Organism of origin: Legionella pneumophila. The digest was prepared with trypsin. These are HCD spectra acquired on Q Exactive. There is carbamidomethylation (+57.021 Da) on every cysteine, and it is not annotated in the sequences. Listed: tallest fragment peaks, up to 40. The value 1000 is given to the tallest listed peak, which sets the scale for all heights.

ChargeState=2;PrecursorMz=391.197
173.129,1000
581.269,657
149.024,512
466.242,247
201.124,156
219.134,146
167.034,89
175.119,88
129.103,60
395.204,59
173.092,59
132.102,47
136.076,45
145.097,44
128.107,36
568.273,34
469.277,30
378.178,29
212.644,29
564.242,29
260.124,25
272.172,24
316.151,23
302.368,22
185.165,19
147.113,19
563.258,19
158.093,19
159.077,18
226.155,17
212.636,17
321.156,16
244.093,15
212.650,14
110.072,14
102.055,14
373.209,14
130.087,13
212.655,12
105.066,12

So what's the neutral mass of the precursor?
Computed: 780.379 Da. Method: (m/z − 1.00728) × 2.

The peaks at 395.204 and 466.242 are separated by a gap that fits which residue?
The gap is 71.038, which matches alanine (A), residue mass 71.037.

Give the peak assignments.
y1 at 175.119, y3 at 395.204, y4 at 466.242, y5 at 581.269, b2 at 201.124, b3 at 316.151, y1-NH3 at 158.093, y2-NH3 at 321.156, y3-NH3 at 378.178, y5-H2O at 563.258, y5-NH3 at 564.242, a2 at 173.129, DAG internal at 244.093, Imm-Y at 136.076

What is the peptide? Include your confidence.
SIDAGYR
How sure: 95%